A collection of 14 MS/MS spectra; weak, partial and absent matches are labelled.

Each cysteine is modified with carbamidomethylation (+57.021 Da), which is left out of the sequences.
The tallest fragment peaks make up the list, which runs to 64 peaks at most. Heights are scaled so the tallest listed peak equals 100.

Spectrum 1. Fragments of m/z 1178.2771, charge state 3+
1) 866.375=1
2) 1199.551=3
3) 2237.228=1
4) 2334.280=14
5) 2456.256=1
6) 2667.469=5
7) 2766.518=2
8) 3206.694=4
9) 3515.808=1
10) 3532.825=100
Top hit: YYGPGGGDVPVHPPPPLYPLRPEPPQPPISWR (low, 60%)
What each peak is:
3532.825	precursor
2334.280	y20
2667.469	y23
3206.694	y30
1199.551	b12
2766.518	y24
2237.228	y19
2456.256	b23
866.375	b9

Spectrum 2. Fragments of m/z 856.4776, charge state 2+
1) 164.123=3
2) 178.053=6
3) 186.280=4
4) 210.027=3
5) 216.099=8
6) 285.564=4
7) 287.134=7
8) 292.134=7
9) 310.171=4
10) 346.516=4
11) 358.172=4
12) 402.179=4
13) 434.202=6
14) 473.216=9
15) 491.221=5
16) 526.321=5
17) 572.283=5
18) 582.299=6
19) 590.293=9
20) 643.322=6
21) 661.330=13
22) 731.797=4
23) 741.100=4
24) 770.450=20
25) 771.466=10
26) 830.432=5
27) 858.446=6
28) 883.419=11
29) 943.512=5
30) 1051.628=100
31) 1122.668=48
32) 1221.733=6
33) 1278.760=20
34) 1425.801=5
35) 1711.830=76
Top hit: SGAAFGVAPALPGQVTIR (fairly high, 90%)
Intensity explained: 62%
What each peak is:
1051.628	y10
1122.668	y11
770.450	y7
1278.760	y13
661.330	b8
590.293	b7
473.216	b6-H2O
216.099	b3
287.134	b4
434.202	b5
643.322	b8-H2O
1221.733	y12
572.283	b7-H2O
1425.801	y14
526.321	y10^2
491.221	b6

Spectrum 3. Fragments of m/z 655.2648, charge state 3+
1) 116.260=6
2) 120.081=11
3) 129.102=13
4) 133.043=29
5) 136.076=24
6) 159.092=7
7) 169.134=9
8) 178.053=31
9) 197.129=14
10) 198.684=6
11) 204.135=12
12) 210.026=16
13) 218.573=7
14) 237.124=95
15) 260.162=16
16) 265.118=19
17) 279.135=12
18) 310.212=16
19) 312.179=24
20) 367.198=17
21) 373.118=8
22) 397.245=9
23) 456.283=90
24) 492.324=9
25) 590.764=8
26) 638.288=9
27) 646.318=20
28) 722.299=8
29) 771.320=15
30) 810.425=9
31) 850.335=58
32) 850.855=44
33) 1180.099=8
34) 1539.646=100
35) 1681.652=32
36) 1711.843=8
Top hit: TYCPDWDDKDWDYGK (fairly high, 90%)
Intensity explained: 51%
What each peak is:
1539.646	y12
237.124	a2
850.335	y13^2
1681.652	y13-H2O
133.043	C(cam) immonium
136.076	Y immonium
265.118	b2
367.198	y3
129.102	y1-H2O
204.135	y2
373.118	internal-CPD
159.092	W immonium

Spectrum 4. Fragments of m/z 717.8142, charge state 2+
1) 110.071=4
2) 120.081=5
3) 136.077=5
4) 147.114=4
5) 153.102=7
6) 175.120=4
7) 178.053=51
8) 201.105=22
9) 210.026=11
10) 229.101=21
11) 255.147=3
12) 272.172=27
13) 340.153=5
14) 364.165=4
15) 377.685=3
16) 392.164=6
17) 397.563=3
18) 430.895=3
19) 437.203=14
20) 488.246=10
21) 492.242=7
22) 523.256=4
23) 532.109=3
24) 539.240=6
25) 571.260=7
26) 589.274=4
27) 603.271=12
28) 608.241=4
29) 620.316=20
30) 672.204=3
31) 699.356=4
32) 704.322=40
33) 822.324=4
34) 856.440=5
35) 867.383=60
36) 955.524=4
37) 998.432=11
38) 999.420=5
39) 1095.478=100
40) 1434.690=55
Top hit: (-17.03)-QEVPMYTDSEPR (high, 99%)
Intensity explained: 61%
What each peak is:
1095.478	y9
867.383	y7
704.322	y6
272.172	y2
201.105	internal-PM-CO
229.101	internal-PM
437.203	b4
603.271	y5
998.432	y8
488.246	y4
392.164	internal-PMY
539.240	y9-H2O^2
136.077	Y immonium
340.153	b3
175.120	y1
608.241	internal-PMYTD
255.147	y2-NH3

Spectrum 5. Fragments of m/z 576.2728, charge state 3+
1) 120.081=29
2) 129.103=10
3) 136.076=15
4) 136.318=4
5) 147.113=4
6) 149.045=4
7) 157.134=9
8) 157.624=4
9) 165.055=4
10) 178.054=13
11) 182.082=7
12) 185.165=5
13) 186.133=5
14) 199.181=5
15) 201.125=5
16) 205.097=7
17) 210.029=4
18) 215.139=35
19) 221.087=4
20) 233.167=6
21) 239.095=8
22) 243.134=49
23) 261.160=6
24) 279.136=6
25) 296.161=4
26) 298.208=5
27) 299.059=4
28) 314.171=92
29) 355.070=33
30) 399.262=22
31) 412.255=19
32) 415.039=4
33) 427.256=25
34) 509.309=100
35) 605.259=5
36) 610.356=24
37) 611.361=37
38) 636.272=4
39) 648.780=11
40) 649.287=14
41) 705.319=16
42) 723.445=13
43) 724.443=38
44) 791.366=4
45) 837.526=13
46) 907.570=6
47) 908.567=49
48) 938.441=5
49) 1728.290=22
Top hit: FGILSNCNHTYCLK (fairly high, 90%)
Intensity explained: 14%
What each peak is:
120.081	F immonium
705.319	y11^2
136.076	Y immonium
649.287	y10^2 13C
648.780	y10^2
129.103	y1-H2O
205.097	b2
605.259	y9^2
147.113	y1

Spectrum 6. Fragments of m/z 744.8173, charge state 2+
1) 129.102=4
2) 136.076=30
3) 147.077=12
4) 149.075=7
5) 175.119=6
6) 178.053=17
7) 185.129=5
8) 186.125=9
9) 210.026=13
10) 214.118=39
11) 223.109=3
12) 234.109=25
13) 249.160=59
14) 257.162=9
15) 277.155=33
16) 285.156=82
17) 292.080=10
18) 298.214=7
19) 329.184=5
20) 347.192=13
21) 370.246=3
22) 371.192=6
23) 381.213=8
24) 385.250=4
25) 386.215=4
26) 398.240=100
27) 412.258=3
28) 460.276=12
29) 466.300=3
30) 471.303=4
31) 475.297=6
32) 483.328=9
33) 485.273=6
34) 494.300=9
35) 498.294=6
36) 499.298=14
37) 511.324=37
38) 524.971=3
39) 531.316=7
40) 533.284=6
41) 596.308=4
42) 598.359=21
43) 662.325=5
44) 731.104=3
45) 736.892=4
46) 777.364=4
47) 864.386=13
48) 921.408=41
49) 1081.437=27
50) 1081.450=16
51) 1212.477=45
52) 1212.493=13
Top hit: YIMCGSDEMNIR (high, 99%)
Intensity explained: 32%
What each peak is:
249.160	a2
1212.477	y10
921.408	y8
277.155	b2
136.076	Y immonium
1081.437	y9
864.386	y7
533.284	y4
175.119	y1
662.325	y5
777.364	y6

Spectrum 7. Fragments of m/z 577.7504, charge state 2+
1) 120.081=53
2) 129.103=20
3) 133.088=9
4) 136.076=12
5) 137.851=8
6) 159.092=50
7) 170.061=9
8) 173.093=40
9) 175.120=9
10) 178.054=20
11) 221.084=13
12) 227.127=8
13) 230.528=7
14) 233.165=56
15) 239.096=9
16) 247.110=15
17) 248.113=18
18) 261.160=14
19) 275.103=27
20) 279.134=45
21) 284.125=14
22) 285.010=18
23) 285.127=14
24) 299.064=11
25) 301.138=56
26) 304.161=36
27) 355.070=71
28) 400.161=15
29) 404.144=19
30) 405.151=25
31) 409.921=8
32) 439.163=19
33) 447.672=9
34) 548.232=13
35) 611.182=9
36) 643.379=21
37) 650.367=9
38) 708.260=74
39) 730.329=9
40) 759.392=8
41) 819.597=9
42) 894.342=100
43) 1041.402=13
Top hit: LFWCEDER (high, 99%)
Intensity explained: 44%
What each peak is:
894.342	y6
708.260	y5
233.165	a2
120.081	F immonium
159.092	W immonium
304.161	y2
439.163	y6-NH3^2
261.160	b2
1041.402	y7
548.232	y4
447.672	y6^2
175.120	y1

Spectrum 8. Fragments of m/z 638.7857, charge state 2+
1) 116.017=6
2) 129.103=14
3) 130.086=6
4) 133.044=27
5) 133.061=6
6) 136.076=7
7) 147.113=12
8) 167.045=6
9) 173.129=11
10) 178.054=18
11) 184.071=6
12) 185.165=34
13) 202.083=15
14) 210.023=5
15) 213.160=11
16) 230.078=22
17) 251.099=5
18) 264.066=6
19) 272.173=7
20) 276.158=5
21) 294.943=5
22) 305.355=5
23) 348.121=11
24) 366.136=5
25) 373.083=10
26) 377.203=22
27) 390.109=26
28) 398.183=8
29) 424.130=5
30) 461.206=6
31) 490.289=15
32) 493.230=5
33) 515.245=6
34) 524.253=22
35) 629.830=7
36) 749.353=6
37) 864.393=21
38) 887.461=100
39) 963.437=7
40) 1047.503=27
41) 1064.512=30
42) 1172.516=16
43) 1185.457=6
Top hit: NDCPNWITEK (high, 99%)
Intensity explained: 56%
What each peak is:
887.461	y7
1047.503	y8
133.044	C(cam) immonium
390.109	b3
230.078	b2
524.253	y8^2
377.203	y3
490.289	y4
202.083	a2
129.103	y1-H2O
147.113	y1
373.083	b3-NH3
398.183	internal-PNW
515.245	y8-H2O^2
130.086	y1-NH3
276.158	y2

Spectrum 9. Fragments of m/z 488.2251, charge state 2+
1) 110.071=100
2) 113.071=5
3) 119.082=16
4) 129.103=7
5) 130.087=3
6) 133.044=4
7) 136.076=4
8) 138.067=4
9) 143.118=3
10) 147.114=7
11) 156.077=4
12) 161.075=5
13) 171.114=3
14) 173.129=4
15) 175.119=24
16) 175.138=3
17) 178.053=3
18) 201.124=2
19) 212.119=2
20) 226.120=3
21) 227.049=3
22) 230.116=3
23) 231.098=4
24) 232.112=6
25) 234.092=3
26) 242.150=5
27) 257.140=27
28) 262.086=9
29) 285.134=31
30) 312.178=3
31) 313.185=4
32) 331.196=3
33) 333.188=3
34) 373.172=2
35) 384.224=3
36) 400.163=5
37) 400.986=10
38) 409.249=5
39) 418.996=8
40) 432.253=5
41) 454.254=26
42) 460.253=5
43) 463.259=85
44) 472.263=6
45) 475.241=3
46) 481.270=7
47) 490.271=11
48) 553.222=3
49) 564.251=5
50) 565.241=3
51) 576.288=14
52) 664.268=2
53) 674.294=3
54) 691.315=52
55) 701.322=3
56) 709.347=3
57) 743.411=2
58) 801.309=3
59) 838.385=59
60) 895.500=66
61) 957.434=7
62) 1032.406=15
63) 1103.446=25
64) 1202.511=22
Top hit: HFDTYHR (high, 99%)
Intensity explained: 42%
What each peak is:
110.071	H immonium
838.385	y6
691.315	y5
285.134	b2
257.140	a2
175.119	y1
576.288	y4
400.163	b3
136.076	Y immonium
475.241	y3
674.294	y5-NH3
312.178	y2
664.268	b5

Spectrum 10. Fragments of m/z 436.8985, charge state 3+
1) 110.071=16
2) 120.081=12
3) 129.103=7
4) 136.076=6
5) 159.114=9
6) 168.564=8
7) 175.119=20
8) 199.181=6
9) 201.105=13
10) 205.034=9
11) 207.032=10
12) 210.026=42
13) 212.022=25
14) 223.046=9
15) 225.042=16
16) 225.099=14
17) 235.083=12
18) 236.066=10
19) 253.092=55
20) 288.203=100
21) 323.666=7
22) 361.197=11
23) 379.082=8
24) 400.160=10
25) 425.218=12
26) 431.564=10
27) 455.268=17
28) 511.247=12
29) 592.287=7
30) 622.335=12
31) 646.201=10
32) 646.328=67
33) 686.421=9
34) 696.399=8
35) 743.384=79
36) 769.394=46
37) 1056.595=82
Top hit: DHFGRPPVDIR (high, 99%)
Intensity explained: 46%
What each peak is:
288.203	y2
1056.595	y9
253.092	b2
175.119	y1
455.268	y8^2
110.071	H immonium
225.099	a2
120.081	F immonium
235.083	b2-H2O
511.247	b9^2
361.197	internal-FGR
400.160	b3
696.399	y6

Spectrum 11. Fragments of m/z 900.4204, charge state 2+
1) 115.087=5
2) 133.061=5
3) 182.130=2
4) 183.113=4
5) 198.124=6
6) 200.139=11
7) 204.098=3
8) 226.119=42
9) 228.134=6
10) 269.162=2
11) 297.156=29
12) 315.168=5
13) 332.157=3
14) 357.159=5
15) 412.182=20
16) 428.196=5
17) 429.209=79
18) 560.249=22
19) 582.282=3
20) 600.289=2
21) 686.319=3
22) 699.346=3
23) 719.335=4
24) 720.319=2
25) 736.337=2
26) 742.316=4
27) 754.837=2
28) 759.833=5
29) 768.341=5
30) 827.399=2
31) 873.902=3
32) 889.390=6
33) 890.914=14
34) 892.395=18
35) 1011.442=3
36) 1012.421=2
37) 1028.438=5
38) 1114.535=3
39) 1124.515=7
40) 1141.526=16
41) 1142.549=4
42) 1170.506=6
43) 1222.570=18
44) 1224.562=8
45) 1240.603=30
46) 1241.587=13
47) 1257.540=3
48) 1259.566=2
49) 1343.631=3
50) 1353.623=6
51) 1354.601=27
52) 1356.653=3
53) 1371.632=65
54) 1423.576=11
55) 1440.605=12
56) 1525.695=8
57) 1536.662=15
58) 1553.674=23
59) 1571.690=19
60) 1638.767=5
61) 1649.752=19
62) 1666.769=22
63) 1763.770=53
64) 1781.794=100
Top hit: QEGQVGHYELVMPQAN (high, 99%)
Intensity explained: 53%
What each peak is:
429.209	y4
1371.632	b12
226.119	internal-PQ
1240.603	b11
297.156	internal-PQA
1354.601	b12-NH3
560.249	y5
412.182	y4-NH3
1649.752	b15-H2O
1222.570	b11-H2O
1141.526	b10
200.139	internal-QV-CO
1525.695	y14-NH3
1124.515	b10-NH3
1353.623	b12-H2O
198.124	internal-PQ-CO
228.134	internal-QV
1028.438	b9
133.061	y1
428.196	internal-MPQA
357.159	internal-MPQ
204.098	y2
332.157	y3
686.319	b12^2
736.337	b7
827.399	y15-H2O^2

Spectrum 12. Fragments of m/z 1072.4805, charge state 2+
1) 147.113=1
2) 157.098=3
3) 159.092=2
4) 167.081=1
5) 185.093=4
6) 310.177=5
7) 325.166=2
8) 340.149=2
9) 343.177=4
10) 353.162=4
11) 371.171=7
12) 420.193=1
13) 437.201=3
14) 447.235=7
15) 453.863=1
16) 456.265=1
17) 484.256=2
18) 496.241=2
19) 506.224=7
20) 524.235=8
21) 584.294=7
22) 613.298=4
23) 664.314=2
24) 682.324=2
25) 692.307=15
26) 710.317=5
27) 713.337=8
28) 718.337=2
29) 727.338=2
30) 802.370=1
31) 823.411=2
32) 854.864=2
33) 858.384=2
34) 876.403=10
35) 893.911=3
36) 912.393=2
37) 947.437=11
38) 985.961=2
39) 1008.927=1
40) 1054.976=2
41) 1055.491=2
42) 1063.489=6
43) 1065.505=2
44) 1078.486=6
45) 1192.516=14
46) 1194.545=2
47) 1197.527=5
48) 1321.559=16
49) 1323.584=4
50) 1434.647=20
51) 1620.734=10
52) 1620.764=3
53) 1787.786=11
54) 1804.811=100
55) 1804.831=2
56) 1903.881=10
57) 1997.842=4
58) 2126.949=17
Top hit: (-17.03)-QEVPSWLENMAYEHHYK (high, 99%)
Intensity explained: 86%
What each peak is:
1804.811	y14
1434.647	y11
1321.559	y10
692.307	b6-H2O
1192.516	y9
1787.786	y14-NH3
947.437	y7
1620.734	y12
876.403	y6
1903.881	y15
524.235	b5
713.337	y5
371.171	internal-PSW
447.235	y3
584.294	y4
506.224	b5-H2O
1063.489	precursor-H2O^2
1078.486	y8
710.317	b6
1197.527	b10
310.177	y2
185.093	internal-PS
613.298	internal-PSWLE
353.162	internal-PSW-H2O
1997.842	b16
157.098	internal-PS-CO
893.911	y14-H2O^2
437.201	b4
727.338	internal-PSWLEN
484.256	internal-PSWL
159.092	W immonium
682.324	a6
823.411	b7
858.384	y6-H2O
496.241	a5
340.149	b3
167.081	internal-PS-H2O
147.113	y1

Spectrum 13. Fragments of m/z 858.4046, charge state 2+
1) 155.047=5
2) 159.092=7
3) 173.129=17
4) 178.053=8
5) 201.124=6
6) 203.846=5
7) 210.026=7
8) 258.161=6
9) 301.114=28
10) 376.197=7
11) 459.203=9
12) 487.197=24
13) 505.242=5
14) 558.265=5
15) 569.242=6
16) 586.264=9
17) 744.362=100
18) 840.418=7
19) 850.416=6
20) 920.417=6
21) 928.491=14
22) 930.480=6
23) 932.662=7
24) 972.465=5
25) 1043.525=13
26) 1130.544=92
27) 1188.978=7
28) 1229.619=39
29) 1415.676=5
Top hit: DGQWVSDALPAAEGGSR (high, 99%)
Intensity explained: 82%
What each peak is:
744.362	y8
1130.544	y12
1229.619	y13
301.114	b3
487.197	b4
928.491	y10
1043.525	y11
459.203	a4
586.264	b5
840.418	y9-NH3
159.092	W immonium
376.197	y4
569.242	b5-NH3
1415.676	y14
972.465	b9
155.047	b2-H2O
558.265	y6-H2O
505.242	y5

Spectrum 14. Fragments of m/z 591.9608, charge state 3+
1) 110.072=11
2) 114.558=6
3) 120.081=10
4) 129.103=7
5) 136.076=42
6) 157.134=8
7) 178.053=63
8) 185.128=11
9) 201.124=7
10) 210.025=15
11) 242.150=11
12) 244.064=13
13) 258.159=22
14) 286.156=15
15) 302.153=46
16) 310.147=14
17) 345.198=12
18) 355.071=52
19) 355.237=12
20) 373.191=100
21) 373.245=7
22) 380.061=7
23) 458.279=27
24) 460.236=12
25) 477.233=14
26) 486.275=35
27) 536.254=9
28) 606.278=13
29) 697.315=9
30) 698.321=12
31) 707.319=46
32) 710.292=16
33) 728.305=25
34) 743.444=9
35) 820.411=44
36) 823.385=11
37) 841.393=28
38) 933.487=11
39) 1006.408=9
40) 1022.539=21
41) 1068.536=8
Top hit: HSLECTLILTEGDSAK (fairly high, 90%)
Intensity explained: 28%
What each peak is:
707.319	y7
820.411	y8
841.393	b7
728.305	b6
710.292	b6-H2O
477.233	y5
606.278	y6
933.487	y9
823.385	b7-H2O
110.072	H immonium
129.103	y1-H2O
201.124	y2-NH3

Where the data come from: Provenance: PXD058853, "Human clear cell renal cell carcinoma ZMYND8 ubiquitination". The sample was obtained from Homo sapiens. Digestion protease: trypsin. Spectra were acquired on LTQ Orbitrap Elite. The software merged each recognised isotope cluster into one peak at charge 1.